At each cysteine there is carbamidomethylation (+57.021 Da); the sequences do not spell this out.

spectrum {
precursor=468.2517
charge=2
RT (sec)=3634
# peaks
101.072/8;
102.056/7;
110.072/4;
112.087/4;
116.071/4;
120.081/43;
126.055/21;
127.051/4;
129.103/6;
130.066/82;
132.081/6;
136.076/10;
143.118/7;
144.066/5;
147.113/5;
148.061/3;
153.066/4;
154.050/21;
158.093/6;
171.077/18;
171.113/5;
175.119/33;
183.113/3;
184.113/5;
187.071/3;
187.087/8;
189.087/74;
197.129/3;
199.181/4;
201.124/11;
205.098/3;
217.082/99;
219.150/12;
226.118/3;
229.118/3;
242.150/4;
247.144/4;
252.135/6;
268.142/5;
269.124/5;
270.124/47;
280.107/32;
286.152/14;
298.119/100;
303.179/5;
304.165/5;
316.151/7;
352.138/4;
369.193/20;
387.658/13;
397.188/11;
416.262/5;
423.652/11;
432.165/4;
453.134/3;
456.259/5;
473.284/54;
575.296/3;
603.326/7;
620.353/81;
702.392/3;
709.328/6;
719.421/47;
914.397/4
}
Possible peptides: {"SEVFGIQR": "50%", "SEVFGLQR": "50%"}
Fragment ions for the first candidate: 175.119 is y(1); 303.179 is y(2); 416.262 is y(3); 473.284 is y(4); 620.353 is y(5); 719.421 is y(6); 217.082 is b(2); 316.151 is b(3); 158.093 is y(1)-NH3; 286.152 is y(2)-NH3; 456.259 is y(4)-NH3; 603.326 is y(5)-NH3; 702.392 is y(6)-NH3; 189.087 is a(2); 143.118 is internal-GI-CO; 171.113 is internal-GI; 201.124 is internal-EV-CO; 205.098 is internal-FG; 219.150 is internal-VF-CO; 229.118 is internal-EV; 242.150 is internal-IQ; 247.144 is internal-VF; 304.165 is internal-VFG; 101.072 is Q immonium; 102.056 is E immonium; 112.087 is R-NH3 immonium; 120.081 is F immonium

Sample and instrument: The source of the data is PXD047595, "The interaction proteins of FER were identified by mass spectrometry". The specimen is from Arabidopsis thaliana. Cleaved with trypsin. Acquired on Q Exactive Plus with HCD.